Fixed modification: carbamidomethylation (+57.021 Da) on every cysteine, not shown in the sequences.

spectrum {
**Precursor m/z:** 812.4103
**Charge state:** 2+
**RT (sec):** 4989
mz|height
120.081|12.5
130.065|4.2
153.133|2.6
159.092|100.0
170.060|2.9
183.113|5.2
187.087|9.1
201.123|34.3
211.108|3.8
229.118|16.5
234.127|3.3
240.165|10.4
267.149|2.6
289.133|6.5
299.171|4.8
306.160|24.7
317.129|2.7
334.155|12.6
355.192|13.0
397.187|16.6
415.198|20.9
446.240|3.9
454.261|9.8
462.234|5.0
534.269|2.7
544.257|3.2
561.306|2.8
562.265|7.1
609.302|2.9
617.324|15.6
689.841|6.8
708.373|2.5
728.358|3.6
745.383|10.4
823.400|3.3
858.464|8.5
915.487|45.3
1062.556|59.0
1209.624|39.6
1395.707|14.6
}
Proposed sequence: EVWFFGLQYVDSK[Label:13C(6)]
ID confidence: almost certain
Modifications: a heavy SILAC label on K13; Calculated monoisotopic mass: 1622.8076 Da; Error: -1.0 ppm; Matched intensity: 91%; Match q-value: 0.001; Protein match: Radixin (RDX, P35241)
Annotated peaks: 120.081: imm F | 153.133: y1 | 159.092: imm W | 201.123: a2 | 211.108: b2-H2O | 229.118: b2 | 240.165: y2 | 299.171: internal GLQ | 306.160: internal WF-CO | 334.155: internal WF | 355.192: y3 | 397.187: b3-H2O | 415.198: b3 | 446.240: internal FGLQ | 454.261: y4 | 462.234: internal GLQY | 534.269: a4 | 544.257: b4-H2O | 562.265: b4 | 617.324: y5 | 689.841: y11-NH3^2 | 728.358: y6-NH3 | 745.383: y6 | 858.464: y7 | 915.487: y8 | 1062.556: y9 | 1209.624: y10 | 1395.707: y11

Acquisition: Species: Homo sapiens. Sample details: material: kidney cells; treatment: proteasome inhibitor MG132; dose: 1 mM; time: 16 hours; medium: SILAC DMEM with 10% dialyzed fetal bovine serum; extract: K-ε-GG ubiquitin remnant peptide enrichment; method: SILAC (heavy Arg10/Lys6 vs light), Orbitrap Elite; silac mix: ASB11 overexpression (heavy) vs empty vector (light). Enzyme used for proteolysis: trypsin. Frag. method: HCD.